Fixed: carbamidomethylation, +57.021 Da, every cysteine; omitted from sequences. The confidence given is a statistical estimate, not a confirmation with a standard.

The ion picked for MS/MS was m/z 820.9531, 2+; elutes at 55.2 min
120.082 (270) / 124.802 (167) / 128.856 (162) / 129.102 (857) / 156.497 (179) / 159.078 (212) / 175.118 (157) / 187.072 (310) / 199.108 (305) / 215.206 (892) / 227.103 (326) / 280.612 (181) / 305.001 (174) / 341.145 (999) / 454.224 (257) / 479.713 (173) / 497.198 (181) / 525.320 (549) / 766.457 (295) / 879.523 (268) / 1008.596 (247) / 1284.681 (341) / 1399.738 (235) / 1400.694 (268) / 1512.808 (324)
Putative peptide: KLDFEEIQIPVGPR
ID confidence: very strong, 99%
Other candidates: none
Calculated mass: 1639.8934 Da
Precursor mass error: -1.0 ppm
Backbone bonds with an ion: 7 of 13
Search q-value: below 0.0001
Protein match: Energy-dependent translational throttle protein EttA (ettA, P9WQK3)
Peaks accounted for: immonium F (120.082) | y1 (175.118) | y5 (525.320) | y7 (766.457) | y9 (1008.596) | y11 (1284.681) | y12 (1399.738) | y13 (1512.808)

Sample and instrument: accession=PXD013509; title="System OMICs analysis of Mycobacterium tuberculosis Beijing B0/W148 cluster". Species: Mycobacterium tuberculosis. Sample details: material: cells; medium: Middlebrook 7H9 with OADC; extract: whole-cell lysate, in-gel trypsin digest. Cleavage enzyme: trypsin. Acquisition instrument: Q Exactive.